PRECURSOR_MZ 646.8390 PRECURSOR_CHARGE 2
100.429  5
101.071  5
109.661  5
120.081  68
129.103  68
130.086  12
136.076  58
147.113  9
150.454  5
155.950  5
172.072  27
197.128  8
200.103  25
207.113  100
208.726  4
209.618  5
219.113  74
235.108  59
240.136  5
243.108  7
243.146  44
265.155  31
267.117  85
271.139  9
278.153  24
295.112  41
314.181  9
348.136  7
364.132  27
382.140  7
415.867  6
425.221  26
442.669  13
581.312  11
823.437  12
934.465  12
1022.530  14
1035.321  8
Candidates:
1. GGGVAQIEGVFMK | high, 99%
Theoretical neutral mass: 1291.6595 Da
Precursor error: +3.1 ppm
Intensity explained: 36%
Cleavages seen: 7 of 12
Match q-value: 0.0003
Protein match: RCK C-terminal domain-containing protein (HMPREF9195_00173, A0AA87NSY8)
Residues: 98-110
Peak annotations: 129.103 [y1-H2O]; 120.081 [immonium F]; 243.146 [a4]; 172.072 [b3]; 425.221 [y3]; 278.153 [y2]; 1022.530 [y9]; 130.086 [y1-NH3]; 934.465 [y8-NH3]; 823.437 [y7]; 581.312 [y5]; 271.139 [b4]; 147.113 [y1]; 101.071 [immonium Q]

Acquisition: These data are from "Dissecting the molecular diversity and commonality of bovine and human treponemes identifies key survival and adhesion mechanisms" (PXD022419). Conditions of this sample: material: cell pellet. The enzyme used for digestion was trypsin. Instrument | Q Exactive.